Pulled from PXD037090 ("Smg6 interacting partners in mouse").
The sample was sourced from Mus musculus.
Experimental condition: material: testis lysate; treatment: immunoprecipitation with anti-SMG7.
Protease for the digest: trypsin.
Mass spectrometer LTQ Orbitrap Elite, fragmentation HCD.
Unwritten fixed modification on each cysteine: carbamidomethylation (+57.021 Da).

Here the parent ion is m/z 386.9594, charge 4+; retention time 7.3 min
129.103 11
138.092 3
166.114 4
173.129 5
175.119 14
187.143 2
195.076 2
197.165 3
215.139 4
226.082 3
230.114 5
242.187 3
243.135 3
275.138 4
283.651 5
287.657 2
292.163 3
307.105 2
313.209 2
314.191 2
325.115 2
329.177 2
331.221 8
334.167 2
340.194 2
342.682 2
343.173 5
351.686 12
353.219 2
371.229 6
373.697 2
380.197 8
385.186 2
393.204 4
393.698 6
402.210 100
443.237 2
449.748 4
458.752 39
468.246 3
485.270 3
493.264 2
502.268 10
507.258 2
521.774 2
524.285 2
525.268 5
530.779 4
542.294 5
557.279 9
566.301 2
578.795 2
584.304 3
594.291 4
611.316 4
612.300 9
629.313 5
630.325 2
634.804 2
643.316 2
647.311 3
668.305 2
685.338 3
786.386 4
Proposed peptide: KLENGSITQNERR
ID confidence: high
Could also be: none
Chemical formula: C62H109N23O23 | Precursor error: +1.2 ppm | Intensity explained: 78% | Species: Mus musculus
Peak annotations:
mz,ion
175.119,y1
331.221,y2
166.114,y2 2+
287.657,y4 2+
351.686,y5 2+
402.210,y6 2+
458.752,y7 2+
502.268,y8 2+
530.779,y9 2+
242.187,b2
371.229,b3
485.270,b4
542.294,b5
313.209,y2-H2O
314.191,y2-NH3
443.237,y3-NH3
557.279,y4-NH3
685.338,y5-NH3
342.682,y5-H2O 2+
343.173,y5-NH3 2+
786.386,y6-NH3
393.204,y6-H2O 2+
393.698,y6-NH3 2+
449.748,y7-H2O 2+
493.264,y8-H2O 2+
521.774,y9-H2O 2+
578.795,y10-H2O 2+
643.316,y11-H2O 2+
353.219,b3-H2O
468.246,b4-NH3
524.285,b5-H2O
525.268,b5-NH3
611.316,b6-H2O
612.300,b6-NH3
187.143,internal IT-CO
215.139,internal IT
230.114,internal TQ
243.135,internal LE